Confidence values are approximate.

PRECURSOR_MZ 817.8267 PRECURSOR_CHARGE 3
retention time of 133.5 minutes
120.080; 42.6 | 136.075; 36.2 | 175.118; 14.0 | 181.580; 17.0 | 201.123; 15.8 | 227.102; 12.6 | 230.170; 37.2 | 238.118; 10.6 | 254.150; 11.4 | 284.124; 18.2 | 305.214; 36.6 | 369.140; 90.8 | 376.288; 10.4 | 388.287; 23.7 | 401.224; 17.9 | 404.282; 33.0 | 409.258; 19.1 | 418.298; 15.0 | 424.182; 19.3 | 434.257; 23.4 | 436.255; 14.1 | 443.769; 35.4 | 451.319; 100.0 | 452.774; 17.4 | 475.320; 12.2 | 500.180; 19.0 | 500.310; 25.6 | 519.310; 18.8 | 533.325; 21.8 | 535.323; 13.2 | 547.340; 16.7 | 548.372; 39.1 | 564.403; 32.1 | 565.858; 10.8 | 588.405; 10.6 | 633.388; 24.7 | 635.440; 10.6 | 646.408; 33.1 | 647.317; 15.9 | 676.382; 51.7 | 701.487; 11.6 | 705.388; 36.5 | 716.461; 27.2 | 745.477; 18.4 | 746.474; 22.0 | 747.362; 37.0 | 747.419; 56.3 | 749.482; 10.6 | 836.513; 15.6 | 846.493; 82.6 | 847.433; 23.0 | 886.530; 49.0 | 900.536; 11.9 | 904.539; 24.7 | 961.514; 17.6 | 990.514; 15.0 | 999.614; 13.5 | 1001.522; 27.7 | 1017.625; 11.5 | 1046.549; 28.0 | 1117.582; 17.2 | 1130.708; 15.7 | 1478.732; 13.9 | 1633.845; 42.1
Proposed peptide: [TMTpro]-AIGSLASLLVSDALSNALK[TMTpro] [confident, 98%]
Modified residues: a TMTpro tag on the N-terminus and a TMTpro tag on K19
Chemical formula: C97[13C]14H193N23[15N]4O33
Source protein: A kinase anchor protein 11 (Akap11, E9Q777)
Position in protein: 606-624
Measured neutral mass: 2450.458 Da
Assignments: y1 at 451.319, b7-H2O at 886.530, tag ion at 305.214, y2 at 564.403, b4 at 633.388, b7 at 904.539, b5 at 746.474, b9 at 1130.708, y5 at 836.513, b8-H2O at 999.614, b8 at 1017.625, y4 at 749.482, y3 at 635.440

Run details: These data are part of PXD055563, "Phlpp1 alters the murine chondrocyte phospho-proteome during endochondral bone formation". Sample from Mus musculus. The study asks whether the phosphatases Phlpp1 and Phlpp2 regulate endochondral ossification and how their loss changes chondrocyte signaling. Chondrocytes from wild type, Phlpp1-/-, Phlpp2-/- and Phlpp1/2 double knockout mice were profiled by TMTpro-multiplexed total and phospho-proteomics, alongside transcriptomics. The sample: material: chondrocytes; extract: total protein (unenriched); fraction: 04. Digestion: trypsin. Spectra were acquired on Orbitrap Fusion Lumos.